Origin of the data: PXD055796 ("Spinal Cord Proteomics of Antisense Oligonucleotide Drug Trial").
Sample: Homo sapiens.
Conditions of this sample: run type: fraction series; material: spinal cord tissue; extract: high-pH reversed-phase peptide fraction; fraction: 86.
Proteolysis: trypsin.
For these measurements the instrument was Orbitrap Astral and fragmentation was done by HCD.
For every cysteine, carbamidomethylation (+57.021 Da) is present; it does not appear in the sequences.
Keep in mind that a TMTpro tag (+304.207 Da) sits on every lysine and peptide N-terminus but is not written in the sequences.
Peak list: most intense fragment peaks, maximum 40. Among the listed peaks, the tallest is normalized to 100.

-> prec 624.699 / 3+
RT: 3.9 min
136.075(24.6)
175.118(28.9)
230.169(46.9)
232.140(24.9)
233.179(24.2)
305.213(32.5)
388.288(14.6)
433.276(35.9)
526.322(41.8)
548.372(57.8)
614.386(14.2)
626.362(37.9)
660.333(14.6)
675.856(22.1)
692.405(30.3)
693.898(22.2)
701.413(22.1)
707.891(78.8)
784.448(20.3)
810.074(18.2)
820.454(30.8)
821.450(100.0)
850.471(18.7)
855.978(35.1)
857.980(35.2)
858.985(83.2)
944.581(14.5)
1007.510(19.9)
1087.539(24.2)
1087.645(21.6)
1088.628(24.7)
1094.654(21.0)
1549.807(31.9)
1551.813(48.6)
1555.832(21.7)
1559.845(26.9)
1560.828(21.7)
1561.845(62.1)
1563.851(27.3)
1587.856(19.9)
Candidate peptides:
* QKADEAYLIGR (prob. 0.99)
Molecular formula: C71[13C]14H140N18[15N]4O24
Theoretical neutral mass: 1871.0762 Da
Protein's organism: Homo sapiens
Observed mass: 1871.075 Da
Ion assignments:
136.075(24.6) (Y immonium)
175.118(28.9) (y1)
230.169(46.9) (?)
232.140(24.9) (y2)
233.179(24.2) (?)
305.213(32.5) (tag ion)
388.288(14.6) (?)
433.276(35.9) (b1)
526.322(41.8) (b4++)
548.372(57.8) (?)
614.386(14.2) (?)
626.362(37.9) (b6++)
660.333(14.6) (?)
675.856(22.1) (?)
692.405(30.3) (y6)
693.898(22.2) (?)
701.413(22.1) (?)
707.891(78.8) (b7++)
784.448(20.3) (?)
810.074(18.2) (?)
820.454(30.8) (?)
821.450(100.0) (y7)
850.471(18.7) (?)
855.978(35.1) (?)
857.980(35.2) (?)
858.985(83.2) (?)
944.581(14.5) (?)
1007.510(19.9) (y9)
1087.539(24.2) (?)
1087.645(21.6) (?)
1088.628(24.7) (?)
1094.654(21.0) (?)
1549.807(31.9) (?)
1551.813(48.6) (?)
1555.832(21.7) (?)
1559.845(26.9) (?)
1560.828(21.7) (?)
1561.845(62.1) (?)
1563.851(27.3) (?)
1587.856(19.9) (?)